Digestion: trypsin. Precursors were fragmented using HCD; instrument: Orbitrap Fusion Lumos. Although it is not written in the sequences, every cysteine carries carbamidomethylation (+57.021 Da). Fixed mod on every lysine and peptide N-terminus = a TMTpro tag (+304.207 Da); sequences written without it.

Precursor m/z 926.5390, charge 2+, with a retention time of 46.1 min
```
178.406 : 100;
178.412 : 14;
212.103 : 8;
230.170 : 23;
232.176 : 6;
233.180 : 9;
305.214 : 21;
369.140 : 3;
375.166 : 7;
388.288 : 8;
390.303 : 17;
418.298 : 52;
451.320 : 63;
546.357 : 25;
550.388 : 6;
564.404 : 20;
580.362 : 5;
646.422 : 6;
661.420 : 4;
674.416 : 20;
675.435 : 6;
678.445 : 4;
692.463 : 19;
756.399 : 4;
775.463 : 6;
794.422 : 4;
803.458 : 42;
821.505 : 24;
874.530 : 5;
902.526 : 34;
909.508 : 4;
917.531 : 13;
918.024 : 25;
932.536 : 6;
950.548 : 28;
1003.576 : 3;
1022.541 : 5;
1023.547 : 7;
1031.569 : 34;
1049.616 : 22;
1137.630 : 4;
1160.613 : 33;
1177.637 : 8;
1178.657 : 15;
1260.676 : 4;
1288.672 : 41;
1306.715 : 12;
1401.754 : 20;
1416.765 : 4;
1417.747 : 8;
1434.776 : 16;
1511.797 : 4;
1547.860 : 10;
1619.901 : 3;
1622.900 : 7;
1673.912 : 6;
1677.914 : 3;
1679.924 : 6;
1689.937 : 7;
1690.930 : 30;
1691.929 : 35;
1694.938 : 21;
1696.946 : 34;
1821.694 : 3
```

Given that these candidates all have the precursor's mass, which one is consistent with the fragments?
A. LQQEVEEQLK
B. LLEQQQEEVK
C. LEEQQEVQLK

A. Series b and y, matched ions: 18 for A, 5 for B and 8 for C.

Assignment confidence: confident
Labelled peaks:
305.214	cleaved tag
390.303	a1
418.298	b1
451.320	y1
546.357	b2
564.404	y2
646.422	a3
674.416	b3
675.435	y3-NH3
692.463	y3
775.463	a4
803.458	b4
821.505	y4
874.530	a5
902.526	b5
917.531	p-H2O++
918.024	p-NH3++
932.536	y5-H2O
950.548	y5
1003.576	a6
1031.569	b6
1049.616	y6
1160.613	b7
1178.657	y7
1260.676	a8
1288.672	b8
1306.715	y8
1401.754	b9
1416.765	y9-H2O
1417.747	y9-NH3
1434.776	y9